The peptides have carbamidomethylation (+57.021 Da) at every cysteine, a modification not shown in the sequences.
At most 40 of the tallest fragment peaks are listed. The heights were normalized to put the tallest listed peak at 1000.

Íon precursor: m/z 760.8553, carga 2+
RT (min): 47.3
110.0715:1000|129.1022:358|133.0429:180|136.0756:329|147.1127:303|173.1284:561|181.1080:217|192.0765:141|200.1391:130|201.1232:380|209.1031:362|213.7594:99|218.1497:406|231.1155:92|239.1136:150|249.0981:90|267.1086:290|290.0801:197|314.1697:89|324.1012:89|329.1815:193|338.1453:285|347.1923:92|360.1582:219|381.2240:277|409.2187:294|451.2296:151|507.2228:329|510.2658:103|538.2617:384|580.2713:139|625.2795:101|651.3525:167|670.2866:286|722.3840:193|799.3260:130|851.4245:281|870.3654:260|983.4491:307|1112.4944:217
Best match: SLAHELAEYCEAK
Match confidence: 99%
Lower-ranked matches: -
Error: -1.1 ppm
Bond coverage: 11 of 12
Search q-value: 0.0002
Source protein: Low specificity L-threonine aldolase (GLY1, P37303)
Measured neutral mass: 1519.696 Da
Specificity: one end was not made by the enzyme
Residues whose order the peaks leave open: S1-L2
Fragment assignments: 110.0715 immonium H, 129.1022 y1-H2O, 133.0429 immonium C(cam), 136.0756 immonium Y, 147.1127 y1, 173.1284 a2, 181.1080 AH-CO internal, 200.1391 y2-H2O, 201.1232 b2, 209.1031 AH internal, 218.1497 y2, 239.1136 HE-CO internal, 249.0981 HE-H2O internal, 267.1086 HE internal, 290.0801 CE internal, 314.1697 ELA internal, 324.1012 YC internal, 329.1815 y3-H2O, 338.1453 AHE internal, 347.1923 y3, 381.2240 a4, 409.2187 b4, 451.2296 LAHE internal, 507.2228 y4, 510.2658 a5, 538.2617 b5, 625.2795 y10 2+, 670.2866 y5, 722.3840 b7, 799.3260 y6, 851.4245 b8, 870.3654 y7, 983.4491 y8, 1112.4944 y9

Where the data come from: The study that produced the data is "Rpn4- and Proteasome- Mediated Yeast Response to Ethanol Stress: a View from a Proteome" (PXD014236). This one is from Saccharomyces cerevisiae. For digestion, trypsin was used. Measured on Q Exactive HF.